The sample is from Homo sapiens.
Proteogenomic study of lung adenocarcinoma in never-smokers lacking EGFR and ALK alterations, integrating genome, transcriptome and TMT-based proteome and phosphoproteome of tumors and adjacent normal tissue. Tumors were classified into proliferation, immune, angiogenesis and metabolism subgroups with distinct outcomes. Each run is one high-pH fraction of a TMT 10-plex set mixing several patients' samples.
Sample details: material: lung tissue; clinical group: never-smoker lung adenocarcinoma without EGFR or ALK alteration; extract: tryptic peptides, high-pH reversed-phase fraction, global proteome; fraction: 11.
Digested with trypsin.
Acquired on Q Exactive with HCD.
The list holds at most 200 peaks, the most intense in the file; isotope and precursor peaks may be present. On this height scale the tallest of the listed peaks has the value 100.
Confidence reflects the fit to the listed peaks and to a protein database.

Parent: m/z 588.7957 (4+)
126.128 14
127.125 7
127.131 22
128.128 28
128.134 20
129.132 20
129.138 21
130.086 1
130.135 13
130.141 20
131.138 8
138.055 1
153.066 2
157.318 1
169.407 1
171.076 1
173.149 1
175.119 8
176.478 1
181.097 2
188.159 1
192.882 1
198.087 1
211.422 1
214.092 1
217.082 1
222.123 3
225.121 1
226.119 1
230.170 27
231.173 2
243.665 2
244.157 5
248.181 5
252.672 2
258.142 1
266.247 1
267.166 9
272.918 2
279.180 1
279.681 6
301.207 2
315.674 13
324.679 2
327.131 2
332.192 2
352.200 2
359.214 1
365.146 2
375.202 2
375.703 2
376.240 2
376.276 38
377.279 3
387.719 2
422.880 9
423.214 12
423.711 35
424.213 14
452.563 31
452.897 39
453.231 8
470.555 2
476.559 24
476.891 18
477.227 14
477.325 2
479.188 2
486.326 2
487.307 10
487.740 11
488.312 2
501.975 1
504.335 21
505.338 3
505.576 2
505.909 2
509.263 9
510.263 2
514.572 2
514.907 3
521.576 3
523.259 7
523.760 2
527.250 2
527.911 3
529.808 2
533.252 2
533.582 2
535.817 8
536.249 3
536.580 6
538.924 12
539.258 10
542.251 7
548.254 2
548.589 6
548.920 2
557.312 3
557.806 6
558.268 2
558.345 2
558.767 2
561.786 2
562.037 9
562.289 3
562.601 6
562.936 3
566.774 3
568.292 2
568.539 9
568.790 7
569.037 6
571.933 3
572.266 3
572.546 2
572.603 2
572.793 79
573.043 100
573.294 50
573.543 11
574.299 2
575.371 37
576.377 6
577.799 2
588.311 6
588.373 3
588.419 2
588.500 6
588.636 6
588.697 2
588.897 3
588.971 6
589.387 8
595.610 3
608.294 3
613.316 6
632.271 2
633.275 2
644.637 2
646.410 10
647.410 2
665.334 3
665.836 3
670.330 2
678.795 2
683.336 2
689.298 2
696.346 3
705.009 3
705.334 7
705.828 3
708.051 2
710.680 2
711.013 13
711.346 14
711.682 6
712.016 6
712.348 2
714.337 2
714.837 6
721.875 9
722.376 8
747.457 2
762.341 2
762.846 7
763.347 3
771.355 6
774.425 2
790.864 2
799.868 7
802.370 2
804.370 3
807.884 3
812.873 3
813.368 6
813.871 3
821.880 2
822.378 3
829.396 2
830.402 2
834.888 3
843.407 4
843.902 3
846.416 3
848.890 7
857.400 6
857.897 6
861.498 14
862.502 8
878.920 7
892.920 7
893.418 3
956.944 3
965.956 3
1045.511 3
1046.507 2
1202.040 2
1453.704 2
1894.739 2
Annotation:
| m/z | ion |
|---|---|
| 126.13 | reporter ion |
| 127.13 | reporter ion |
| 127.13 | reporter ion |
| 128.13 | reporter ion |
| 128.13 | reporter ion |
| 129.13 | reporter ion |
| 129.14 | reporter ion |
| 130.14 | reporter ion |
| 130.14 | reporter ion |
| 131.14 | reporter ion |
| 230.17 | intact tag |
| 231.17 | intact tag iso1 |
| 244.16 | y2-NH3²⁺ |
| 252.67 | y2²⁺ |
| 315.67 | b3²⁺ |
| 327.13 | internal PDN |
| 359.21 | b1 |
| 376.28 | y1 |
| 377.28 | y1 iso1 |
| 423.71 | b5²⁺ |
| 424.21 | b5²⁺ iso1 |
| 486.33 | y2-H2O |
| 487.31 | y2-NH3 |
| 487.74 | b6²⁺ |
| 488.31 | y2-NH3 iso1 |
| 504.34 | y2 |
| 505.34 | y2 iso1 |
| 523.26 | b7²⁺ |
| 523.76 | b7²⁺ iso1 |
| 558.35 | y3-NH3 |
| 566.77 | b8²⁺ |
| 572.79 | precursor-CH4SO⁴⁺ |
| 573.04 | precursor-CH4SO⁴⁺ iso1 |
| 573.29 | precursor-CH4SO⁴⁺ iso2 |
| 573.54 | precursor-CH4SO⁴⁺ iso3 |
| 575.37 | y3 |
| 576.38 | y3 iso1 |
| 613.32 | b3-NH3 |
| 646.41 | y4 |
| 647.41 | y4 iso1 |
| 747.46 | y5 |
| 829.40 | b5-NH3 |
| 830.40 | b5-NH3 iso1 |
| 846.42 | b5 |
| 861.50 | y6 |
| 862.50 | y6 iso1 |
| 1045.51 | b7 |
| 1046.51 | b7 iso1 |
Potential peptides:
1. (tmt)-ERN(deam)TDQASM(ox)PDNTAAQK(tmt)	90%
2. (tmt)-ERN(deam)TDQASMP(ox)DNTAAQK(tmt)	5%
Modified residues: a TMT 6/10/11-plex tag on the N-terminus, deamidation on N3, oxidation on M9 and a TMT 6/10/11-plex tag on K17 | Molecular formula: C89[13C]8H160N26[15N]2O37S | Theoretical neutral mass: 2351.1429 Da | Cleavages seen: 12 of 16 | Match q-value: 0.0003 | Observed mass: 2351.154 Da | Order not fixed by the main ion series: R2-N3, T4-D5, M9-D11